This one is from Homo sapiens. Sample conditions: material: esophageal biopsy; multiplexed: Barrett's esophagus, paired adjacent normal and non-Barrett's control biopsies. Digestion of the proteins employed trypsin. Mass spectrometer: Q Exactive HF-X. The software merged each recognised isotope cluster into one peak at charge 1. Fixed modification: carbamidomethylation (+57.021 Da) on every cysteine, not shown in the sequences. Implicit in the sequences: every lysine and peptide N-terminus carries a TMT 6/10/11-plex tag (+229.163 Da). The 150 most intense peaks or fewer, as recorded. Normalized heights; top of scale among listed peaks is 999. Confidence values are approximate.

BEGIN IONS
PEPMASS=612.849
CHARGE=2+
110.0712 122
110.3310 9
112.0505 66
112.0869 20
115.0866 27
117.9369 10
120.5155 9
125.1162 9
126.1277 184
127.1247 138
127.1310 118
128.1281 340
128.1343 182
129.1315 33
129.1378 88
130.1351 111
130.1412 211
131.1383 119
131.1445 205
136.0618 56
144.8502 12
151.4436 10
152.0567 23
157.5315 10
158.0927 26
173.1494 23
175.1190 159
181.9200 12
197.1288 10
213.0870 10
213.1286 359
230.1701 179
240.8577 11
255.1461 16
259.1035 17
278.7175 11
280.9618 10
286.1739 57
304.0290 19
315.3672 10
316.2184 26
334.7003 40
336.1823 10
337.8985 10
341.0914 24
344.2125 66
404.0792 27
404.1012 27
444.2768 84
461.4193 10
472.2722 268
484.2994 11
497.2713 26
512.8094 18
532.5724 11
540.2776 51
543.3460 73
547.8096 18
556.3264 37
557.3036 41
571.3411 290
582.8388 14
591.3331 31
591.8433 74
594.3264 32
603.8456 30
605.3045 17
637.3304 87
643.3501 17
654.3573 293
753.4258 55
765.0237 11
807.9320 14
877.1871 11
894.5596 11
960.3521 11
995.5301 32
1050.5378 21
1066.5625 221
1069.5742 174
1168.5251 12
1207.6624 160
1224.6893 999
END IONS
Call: NQVPPPSTR
Confidence in the match: 98%
Mods: only the fixed ones | Molecular formula: C50[13C]4H90N15[15N]O16 | Monoisotopic mass: 1223.6825 Da | Cleavages seen: 5 of 8 | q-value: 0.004 | Protein match: Dermokine (DMKN, Q6E0U4) | Location: 379-387 | Taxon: Homo sapiens | Neutral mass: 1223.683 Da | Stretches of unproven order: P5-T8
Peak identities: 112.0869 imm(R-NH3), 126.1277 tag reporter, 127.1247 tag reporter, 127.1310 tag reporter, 128.1281 tag reporter, 128.1343 tag reporter, 129.1315 tag reporter, 129.1378 tag reporter, 130.1351 tag reporter, 130.1412 tag reporter, 131.1383 tag reporter, 131.1445 tag reporter, 158.0927 y1-NH3, 175.1190 y1, 230.1701 tag ion, 316.2184 a1, 344.2125 b1, 444.2768 a2, 472.2722 b2, 540.2776 y5-NH3, 543.3460 a3, 557.3036 y5, 571.3411 b3, 603.8456 p-H2O++, 637.3304 y6-NH3, 654.3573 y6, 753.4258 y7, 1224.6893 p